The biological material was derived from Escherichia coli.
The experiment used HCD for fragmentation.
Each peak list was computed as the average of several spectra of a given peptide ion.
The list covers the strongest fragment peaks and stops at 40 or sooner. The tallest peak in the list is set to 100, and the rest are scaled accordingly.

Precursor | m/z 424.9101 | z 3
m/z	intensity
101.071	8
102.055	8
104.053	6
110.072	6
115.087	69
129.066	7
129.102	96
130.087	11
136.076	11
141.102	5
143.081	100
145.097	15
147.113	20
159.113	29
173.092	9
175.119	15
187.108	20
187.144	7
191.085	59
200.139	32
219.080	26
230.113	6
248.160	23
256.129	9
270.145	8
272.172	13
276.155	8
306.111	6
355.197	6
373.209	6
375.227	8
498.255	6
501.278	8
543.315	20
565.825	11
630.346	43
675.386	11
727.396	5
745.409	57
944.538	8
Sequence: AASVAKPTAVETK
Probability correct: 0.99
Modifications: none | Theoretical neutral mass: 1271.7085 Da | Order not fixed by the main ion series: A5-K6, P7-E11
Fragment annotation:
101.071	8	unassigned
102.055	8	imm E
104.053	6	unassigned
110.072	6	unassigned
115.087	69	a2
129.066	7	unassigned
129.102	96	y1-H2O
130.087	11	y1-NH3
136.076	11	unassigned
141.102	5	unassigned
143.081	100	b2
145.097	15	internal TA-CO
147.113	20	y1
159.113	29	internal SV-CO
173.092	9	internal TA
175.119	15	unassigned
187.108	20	internal SV
187.144	7	unassigned
191.085	59	unassigned
200.139	32	internal AK
219.080	26	unassigned
230.113	6	b3
248.160	23	y2
256.129	9	unassigned
270.145	8	internal PTA
272.172	13	unassigned
276.155	8	unassigned
306.111	6	unassigned
355.197	6	b8-NH3++
373.209	6	y7++
375.227	8	unassigned
498.255	6	internal PTAVE
501.278	8	unassigned
543.315	20	unassigned
565.825	11	y11++
630.346	43	y6-H2O
675.386	11	unassigned
727.396	5	y7-H2O
745.409	57	y7
944.538	8	y9